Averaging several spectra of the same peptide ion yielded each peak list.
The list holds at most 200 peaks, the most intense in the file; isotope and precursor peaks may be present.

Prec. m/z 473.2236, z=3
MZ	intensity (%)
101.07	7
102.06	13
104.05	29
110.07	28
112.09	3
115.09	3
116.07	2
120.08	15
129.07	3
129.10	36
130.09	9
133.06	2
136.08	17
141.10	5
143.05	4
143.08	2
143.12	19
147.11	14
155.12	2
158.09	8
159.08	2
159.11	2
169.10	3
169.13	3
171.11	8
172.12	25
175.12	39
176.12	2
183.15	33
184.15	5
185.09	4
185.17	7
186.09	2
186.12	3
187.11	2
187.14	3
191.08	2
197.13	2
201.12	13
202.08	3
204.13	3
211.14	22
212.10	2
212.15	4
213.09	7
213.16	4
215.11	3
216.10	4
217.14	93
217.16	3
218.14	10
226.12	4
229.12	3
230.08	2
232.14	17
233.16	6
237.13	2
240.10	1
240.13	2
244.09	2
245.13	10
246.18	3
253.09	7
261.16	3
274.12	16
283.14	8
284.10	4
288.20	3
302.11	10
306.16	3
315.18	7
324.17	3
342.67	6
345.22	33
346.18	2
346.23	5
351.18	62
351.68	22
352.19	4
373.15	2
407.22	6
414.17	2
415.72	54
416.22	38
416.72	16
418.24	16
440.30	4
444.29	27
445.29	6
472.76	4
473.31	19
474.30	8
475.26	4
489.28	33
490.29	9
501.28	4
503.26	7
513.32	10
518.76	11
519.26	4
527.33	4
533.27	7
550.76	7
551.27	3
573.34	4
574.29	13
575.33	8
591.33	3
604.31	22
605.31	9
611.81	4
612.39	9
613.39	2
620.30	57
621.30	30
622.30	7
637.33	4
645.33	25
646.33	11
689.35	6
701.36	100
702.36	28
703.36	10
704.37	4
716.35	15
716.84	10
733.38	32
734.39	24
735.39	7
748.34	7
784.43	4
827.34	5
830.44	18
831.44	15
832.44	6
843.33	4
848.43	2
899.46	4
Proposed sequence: MSVHDQEM[+15.9949]VIGR - 99%
Modified residues: oxidation on M8
Matched intensity: 17%
Backbone bonds with an ion: 7 of 11
Organism: Escherichia coli
Order not shown by the fragments: M1-V3, H4-D5, Q6-E7
Explained peaks: y1 at 175.12, y2 at 232.14, y3 at 345.22, y4 at 444.29, y5 at 591.33, y7 at 848.43, y9^2 at 550.76, b7 at 827.34, b7^2 at 414.17, y1-NH3 at 158.09, y2-NH3 at 215.11, y5-CH4SO at 527.33, y7-CH4SO at 784.43, y8-CH4SO at 899.46, y9-CH4SO^2 at 518.76, a2 at 191.08, int(SVH-H2O) at 306.16, int(SVH) at 324.17, imm. Q at 101.07, imm. E at 102.06, imm. M at 104.05, imm. H at 110.07, imm. R-NH3 at 112.09, y1 isotope at 176.12, y3 isotope at 346.23, y4 isotope at 445.29, y9-CH4SO^2 isotope at 519.26, y9^2 isotope at 551.27

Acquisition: Taxon: Escherichia coli. The peptide ions were fragmented by HCD.